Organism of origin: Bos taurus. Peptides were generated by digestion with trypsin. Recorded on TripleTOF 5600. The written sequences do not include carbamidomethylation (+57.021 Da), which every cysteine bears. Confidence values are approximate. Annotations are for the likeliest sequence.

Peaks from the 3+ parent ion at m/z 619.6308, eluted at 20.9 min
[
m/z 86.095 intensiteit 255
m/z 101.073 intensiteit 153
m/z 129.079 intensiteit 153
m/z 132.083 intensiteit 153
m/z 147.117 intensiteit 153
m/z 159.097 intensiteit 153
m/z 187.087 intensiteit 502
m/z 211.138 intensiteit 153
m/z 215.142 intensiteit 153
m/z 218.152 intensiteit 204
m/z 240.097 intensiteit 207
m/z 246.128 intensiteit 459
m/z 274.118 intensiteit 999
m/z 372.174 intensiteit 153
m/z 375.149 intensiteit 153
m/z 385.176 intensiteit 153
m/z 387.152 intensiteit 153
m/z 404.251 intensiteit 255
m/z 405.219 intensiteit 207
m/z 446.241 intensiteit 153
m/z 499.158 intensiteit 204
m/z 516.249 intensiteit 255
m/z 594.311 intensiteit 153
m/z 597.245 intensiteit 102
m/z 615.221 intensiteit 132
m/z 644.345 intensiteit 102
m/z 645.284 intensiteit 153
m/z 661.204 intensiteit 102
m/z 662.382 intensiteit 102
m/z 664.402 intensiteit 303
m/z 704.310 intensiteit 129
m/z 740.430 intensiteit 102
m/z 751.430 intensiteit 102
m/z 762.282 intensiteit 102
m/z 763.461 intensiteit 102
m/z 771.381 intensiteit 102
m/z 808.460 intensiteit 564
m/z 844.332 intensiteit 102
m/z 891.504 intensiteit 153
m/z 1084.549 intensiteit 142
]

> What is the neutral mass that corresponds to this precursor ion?
Take the m/z, subtract 1.00728, multiply what remains by 3, and you get 1855.871 Da.

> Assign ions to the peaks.
86.095 = imm. L/I | 218.152 = y2 | 246.128 = a2 | 274.118 = b2 | 372.174 = internal-IEE | 387.152 = internal-EEQ | 404.251 = y4 | 516.249 = b4 | 645.284 = b5 | 664.402 = y6 | 751.430 = y7 | 808.460 = y8 | 1084.549 = y10

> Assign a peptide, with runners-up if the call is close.
SWIEEQEM[Oxidation]GSFLSVAK, probability 99%